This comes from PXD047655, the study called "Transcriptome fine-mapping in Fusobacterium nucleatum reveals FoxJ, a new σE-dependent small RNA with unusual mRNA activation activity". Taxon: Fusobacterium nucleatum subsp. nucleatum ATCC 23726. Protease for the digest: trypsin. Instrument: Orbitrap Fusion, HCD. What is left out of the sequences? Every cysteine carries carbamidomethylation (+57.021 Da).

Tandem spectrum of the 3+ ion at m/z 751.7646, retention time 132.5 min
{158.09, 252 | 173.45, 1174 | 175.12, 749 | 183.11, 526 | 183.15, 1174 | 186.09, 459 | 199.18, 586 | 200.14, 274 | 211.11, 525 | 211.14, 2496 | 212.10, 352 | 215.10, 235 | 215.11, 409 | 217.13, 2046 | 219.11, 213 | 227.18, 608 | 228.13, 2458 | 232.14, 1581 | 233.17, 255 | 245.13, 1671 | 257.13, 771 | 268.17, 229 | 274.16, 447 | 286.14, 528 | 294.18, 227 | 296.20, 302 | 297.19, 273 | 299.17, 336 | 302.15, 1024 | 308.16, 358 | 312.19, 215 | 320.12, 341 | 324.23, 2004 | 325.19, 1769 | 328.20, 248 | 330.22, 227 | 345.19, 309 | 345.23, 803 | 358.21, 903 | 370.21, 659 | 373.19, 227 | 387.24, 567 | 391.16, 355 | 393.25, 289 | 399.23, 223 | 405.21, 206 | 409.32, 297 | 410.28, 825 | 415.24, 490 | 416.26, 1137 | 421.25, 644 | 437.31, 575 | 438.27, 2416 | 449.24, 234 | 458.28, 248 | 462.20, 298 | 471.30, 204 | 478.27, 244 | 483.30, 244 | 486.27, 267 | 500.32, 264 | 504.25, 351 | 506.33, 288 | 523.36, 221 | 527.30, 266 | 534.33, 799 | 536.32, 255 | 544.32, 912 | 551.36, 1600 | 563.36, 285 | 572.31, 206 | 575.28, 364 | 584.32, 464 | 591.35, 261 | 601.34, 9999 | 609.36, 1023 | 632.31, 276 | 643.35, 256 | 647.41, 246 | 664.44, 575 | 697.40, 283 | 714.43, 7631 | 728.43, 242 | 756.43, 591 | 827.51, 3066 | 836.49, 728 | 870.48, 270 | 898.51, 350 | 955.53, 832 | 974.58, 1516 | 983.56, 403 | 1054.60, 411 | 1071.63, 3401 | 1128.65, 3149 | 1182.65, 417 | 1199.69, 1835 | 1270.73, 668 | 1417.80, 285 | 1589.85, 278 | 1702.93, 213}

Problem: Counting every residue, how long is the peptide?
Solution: Peptide length = 22 residues.

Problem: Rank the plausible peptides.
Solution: INPLILGDFAAGPFILGQAIGR
Match confidence: very strong

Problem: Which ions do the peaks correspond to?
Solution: 175.12 [y1 +R]; 232.14 [y2 +G]; 345.23 [y3 +I]; 416.26 [y4 +A]; 544.32 [y5 +Q]; 601.34 [y6 +G]; 714.43 [y7 +L]; 827.51 [y8 +I]; 974.58 [y9 +F]; 1071.63 [y10 +P]; 536.32 [y10 2+]; 1128.65 [y11 +G]; 1199.69 [y12 +A]; 1270.73 [y13 +A]; 1417.80 [y14 +F]; 1589.85 [y16 +GD]; 1702.93 [y17 +L]; 228.13 [b2 +IN]; 325.19 [b3 +P]; 438.27 [b4 +L]; 551.36 [b5 +I]; 664.44 [b6 +L]; 836.49 [b8 +GD]; 983.56 [b9 +F]; 1054.60 [b10 +A]; 1182.65 [b12 +AG]; 158.09 [y1-NH3]; 215.11 [y2-NH3]; 328.20 [y3-NH3]; 527.30 [y5-NH3]; 584.32 [y6-NH3]; 697.40 [y7-NH3]; 211.11 [b2-NH3]; 308.16 [b3-NH3]; 421.25 [b4-NH3]; 534.33 [b5-NH3]; 647.41 [b6-NH3]; 200.14 [a2]; 297.19 [a3]; 410.28 [a4]; 523.36 [a5]; 183.15 [internal-PL-CO]; 186.09 [internal-GQ]; 199.18 [internal-LI-CO]; 211.14 [internal-PL]; 212.10 [internal-NP]; 217.13 [internal-PF-CO]; 219.11 [internal-FA]; 227.18 [internal-LI]; 245.13 [internal-PF]; 257.13 [internal-GQA]; 286.14 [internal-LGD]; 299.17 [internal-LGQ]; 302.15 [internal-GPF]; 320.12 [internal-GDF]; 324.23 [internal-PLI]; 358.21 [internal-PFI]; 370.21 [internal-LGQA]; 373.19 [internal-AGPF]; 391.16 [internal-GDFA]; 415.24 [internal-GPFI]; 437.31 [internal-PLIL]; 471.30 [internal-PFIL]; 609.36 [internal-PLILGD]

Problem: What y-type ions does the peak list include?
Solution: y1, y2, y3, y4, y5, y6, y7, y8, y9, y10, y11, y12, y13, y14, y16 and y17.

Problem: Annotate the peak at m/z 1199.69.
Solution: mz=1199.69; ion=y12; description=the last 12 residues (AGPFILGQAIGR), charge 1+

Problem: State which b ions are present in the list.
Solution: b2, b3, b4, b5, b6, b8, b9, b10 and b12.